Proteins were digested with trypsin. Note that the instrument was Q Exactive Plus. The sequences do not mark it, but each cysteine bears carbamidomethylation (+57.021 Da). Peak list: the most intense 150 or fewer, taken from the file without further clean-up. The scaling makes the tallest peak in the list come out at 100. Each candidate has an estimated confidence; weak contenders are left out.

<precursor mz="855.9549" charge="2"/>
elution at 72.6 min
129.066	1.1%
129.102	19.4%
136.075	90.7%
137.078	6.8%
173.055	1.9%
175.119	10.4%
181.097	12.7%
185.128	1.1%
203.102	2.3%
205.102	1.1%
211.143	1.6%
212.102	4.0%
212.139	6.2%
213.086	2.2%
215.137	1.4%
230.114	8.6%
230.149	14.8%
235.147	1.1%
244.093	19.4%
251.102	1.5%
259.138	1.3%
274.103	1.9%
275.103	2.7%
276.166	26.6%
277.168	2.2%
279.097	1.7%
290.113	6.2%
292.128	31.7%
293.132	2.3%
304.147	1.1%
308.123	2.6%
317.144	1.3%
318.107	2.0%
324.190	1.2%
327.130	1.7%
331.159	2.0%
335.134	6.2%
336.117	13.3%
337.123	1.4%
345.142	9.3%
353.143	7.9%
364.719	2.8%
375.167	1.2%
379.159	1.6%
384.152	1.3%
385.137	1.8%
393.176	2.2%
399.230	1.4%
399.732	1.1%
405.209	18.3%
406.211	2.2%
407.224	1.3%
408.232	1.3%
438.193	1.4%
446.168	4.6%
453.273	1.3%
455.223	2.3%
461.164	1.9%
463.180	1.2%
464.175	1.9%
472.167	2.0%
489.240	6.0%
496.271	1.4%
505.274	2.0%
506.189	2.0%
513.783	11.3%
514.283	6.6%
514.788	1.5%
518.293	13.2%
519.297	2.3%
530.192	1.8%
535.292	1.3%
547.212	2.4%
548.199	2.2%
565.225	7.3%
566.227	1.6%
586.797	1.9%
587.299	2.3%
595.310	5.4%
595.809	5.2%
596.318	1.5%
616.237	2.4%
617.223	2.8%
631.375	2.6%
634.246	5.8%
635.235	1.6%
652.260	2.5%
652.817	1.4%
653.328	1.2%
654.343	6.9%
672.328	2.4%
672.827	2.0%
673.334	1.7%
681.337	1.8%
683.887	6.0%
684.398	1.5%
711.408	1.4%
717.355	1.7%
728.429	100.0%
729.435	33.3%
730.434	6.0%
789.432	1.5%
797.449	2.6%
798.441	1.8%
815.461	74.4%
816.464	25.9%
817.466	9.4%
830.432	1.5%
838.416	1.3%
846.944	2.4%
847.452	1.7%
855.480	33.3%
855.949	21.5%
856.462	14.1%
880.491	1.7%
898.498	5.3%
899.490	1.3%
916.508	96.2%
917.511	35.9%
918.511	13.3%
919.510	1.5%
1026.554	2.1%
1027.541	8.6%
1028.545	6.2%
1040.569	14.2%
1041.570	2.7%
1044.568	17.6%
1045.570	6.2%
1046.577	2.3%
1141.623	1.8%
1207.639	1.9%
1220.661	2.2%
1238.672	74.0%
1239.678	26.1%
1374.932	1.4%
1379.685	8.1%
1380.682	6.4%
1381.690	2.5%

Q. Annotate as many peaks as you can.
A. 175.119 (y1) | 244.093 (b2) | 317.144 (a3) | 327.130 (b3-H2O) | 345.142 (b3) | 455.223 (b4-H2O) | 489.240 (y4) | 653.328 (b6-H2O) | 683.887 (y12++) | 717.355 (y6) | 789.432 (y14-H2O++) | 798.441 (y14++) | 830.432 (y7) | 846.944 (p-H2O++) | 847.452 (p-H2O++ isotope) | 855.949 (p++) | 1040.569 (y9) | 1041.570 (y9 isotope) | 1141.623 (y10) | 1220.661 (y11-H2O) | 1238.672 (y11) | 1239.678 (y11 isotope)

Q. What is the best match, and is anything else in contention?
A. DQTKPTPLILDEQGR (99%)

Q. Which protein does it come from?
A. U4/U6 small nuclear ribonucleoprotein Prp3 (Prpf3, Q922U1), residues 249 to 263.

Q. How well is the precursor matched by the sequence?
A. Since the calculated m/z is 855.9547, the error works out to +0.3 ppm.

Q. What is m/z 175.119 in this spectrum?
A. m/z 175.119: y1, the last residue (R), charge 1+.